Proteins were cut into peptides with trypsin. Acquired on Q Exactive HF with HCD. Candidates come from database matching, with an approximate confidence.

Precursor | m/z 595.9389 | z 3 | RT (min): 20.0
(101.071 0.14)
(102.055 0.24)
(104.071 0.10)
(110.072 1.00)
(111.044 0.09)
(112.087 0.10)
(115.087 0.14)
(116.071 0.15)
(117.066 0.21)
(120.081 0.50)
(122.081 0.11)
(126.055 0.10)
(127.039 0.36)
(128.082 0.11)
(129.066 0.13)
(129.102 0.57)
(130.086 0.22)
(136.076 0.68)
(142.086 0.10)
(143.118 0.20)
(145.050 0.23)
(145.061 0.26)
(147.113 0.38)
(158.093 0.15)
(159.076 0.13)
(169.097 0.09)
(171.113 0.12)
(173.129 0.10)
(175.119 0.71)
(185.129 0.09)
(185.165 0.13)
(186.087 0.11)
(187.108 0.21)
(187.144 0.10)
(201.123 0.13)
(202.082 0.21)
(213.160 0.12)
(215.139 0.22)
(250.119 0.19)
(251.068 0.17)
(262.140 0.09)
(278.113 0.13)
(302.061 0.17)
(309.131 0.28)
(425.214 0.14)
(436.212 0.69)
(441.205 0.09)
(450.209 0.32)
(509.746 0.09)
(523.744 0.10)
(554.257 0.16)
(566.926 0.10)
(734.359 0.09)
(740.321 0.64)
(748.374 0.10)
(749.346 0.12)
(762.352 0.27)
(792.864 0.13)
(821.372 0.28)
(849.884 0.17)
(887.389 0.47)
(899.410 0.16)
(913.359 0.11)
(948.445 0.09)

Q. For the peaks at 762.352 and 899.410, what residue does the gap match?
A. For a gap of 137.058, the match is histidine (H), with residue mass 137.059.

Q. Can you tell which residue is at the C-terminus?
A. That is arginine (R).

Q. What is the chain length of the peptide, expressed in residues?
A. 16 residues.

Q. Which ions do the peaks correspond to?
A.
175.119 → y(1) +R
425.214 → y(3) +SY
554.257 → y(4) +E
740.321 → y(6) +GQ(+0.98)
887.389 → y(7) +F
749.346 → y(12)++
792.864 → y(13)++ +S
821.372 → y(14)++ +G
849.884 → y(15)++ +G
566.926 → y(15)+++
145.061 → b(2) +SG
202.082 → b(3) +G
762.352 → b(8)
899.410 → b(9) +H
450.209 → b(9)++
523.744 → b(10)++ +F
158.093 → y(1)-NH3
441.205 → b(9)-H2O++
117.066 → a(2)
734.359 → a(8)
102.055 → imm E
110.072 → imm H
112.087 → imm R-NH3
120.081 → imm F
136.076 → imm Y

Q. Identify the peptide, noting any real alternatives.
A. SGGSGRPYHFGQ(+0.98)ESYR - very strong, 98%